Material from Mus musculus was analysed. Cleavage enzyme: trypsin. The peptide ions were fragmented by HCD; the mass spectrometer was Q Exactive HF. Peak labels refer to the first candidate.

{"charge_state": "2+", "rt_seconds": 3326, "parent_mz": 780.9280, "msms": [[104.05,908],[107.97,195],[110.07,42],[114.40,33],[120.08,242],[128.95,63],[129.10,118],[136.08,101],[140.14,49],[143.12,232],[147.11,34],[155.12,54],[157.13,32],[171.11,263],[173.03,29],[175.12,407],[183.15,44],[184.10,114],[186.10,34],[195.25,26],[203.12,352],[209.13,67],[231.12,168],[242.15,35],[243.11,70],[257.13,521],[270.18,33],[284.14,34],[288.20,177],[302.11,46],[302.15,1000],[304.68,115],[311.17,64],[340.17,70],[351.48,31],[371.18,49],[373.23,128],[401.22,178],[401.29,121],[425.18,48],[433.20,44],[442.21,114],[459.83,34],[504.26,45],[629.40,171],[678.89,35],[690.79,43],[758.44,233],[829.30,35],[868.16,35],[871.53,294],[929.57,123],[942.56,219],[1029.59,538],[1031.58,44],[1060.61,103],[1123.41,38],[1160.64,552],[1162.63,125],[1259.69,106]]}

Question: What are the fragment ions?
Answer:
- 175.12: y1+
- 288.20: y2+
- 401.29: y3+
- 629.40: y4+
- 758.44: y5+
- 871.53: y6+
- 942.56: y7+
- 1029.59: y8+
- 1160.64: y9+
- 1259.69: y10+
- 171.11: b2+
- 302.15: b3+
- 401.22: b4+
- 284.14: b3-H2O+
- 143.12: a2+
- 373.23: a4+
- 203.12: int. MV-CO
- 231.12: int. MV
- 104.05: Imm-M

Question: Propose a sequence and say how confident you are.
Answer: GLMVMSAIEK[Succinyl]LLR
Confidence: confident

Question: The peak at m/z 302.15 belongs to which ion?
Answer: m/z 302.15, ion b3+, the first 3 residues (GLM), charge 1+.

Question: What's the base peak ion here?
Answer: The signal at m/z 302.15 corresponds to b3+, namely the first 3 residues (GLM), charge 1+.

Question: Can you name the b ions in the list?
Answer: b2, b3 and b4.

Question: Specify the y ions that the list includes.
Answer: y1, y2, y3, y4, y5, y6, y7, y8, y9 and y10.